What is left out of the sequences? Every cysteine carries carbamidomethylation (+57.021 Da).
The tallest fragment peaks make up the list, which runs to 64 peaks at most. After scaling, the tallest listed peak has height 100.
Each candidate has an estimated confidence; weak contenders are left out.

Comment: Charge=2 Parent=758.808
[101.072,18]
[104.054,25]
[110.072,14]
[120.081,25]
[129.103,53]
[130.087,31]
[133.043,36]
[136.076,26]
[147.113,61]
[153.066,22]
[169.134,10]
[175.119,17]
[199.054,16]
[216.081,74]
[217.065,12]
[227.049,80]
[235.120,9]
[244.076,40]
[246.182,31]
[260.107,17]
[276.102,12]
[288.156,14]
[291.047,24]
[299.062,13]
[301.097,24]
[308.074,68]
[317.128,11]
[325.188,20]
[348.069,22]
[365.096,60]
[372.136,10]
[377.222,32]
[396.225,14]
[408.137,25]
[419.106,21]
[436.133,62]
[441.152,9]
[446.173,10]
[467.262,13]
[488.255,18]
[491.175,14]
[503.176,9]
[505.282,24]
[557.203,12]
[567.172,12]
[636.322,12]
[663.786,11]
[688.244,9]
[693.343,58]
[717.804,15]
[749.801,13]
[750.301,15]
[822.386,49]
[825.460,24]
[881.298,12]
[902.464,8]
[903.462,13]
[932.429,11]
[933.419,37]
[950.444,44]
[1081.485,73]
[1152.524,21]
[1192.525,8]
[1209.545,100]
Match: CM[+15.9949]GAMQEGMQMVK
Match confidence: 99%
Formula: C58H101N17O20S5 | Bond coverage: 11 of 12 | Protein match: 1-phosphatidylinositol 4,5-bisphosphate phosphodiesterase eta-2 (PLCH2, O75038)
Marked peaks: immonium Q 101.072 | immonium M 104.054 | y1-18 129.103 | y1-17 130.087 | a1 133.043 | y1 147.113 | b2-64 244.076 | y2 246.182 | int. MQ 260.107 | int. M[+15.9949]GA 276.102 | b3-64 301.097 | b2 308.074 | int. GMQ 317.128 | b3 365.096 | b4-64 372.136 | y3 377.222 | a4 408.137 | b4 436.133 | int. MQEG 446.173 | y4-17 488.255 | b5-64 503.176 | y4 505.282 | b5 567.172 | y5 636.322 | y6 693.343 | parent-18(2+) 749.801 | parent-17(2+) 750.301 | y7 822.386 | b8 881.298 | y8-18 932.429 | y8-17 933.419 | y8 950.444 | y9 1081.485 | y10 1152.524 | y11-17 1192.525 | y11 1209.545

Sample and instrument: The sample is from Homo sapiens. enzyme=trypsin. Precursor fragmentation: HCD.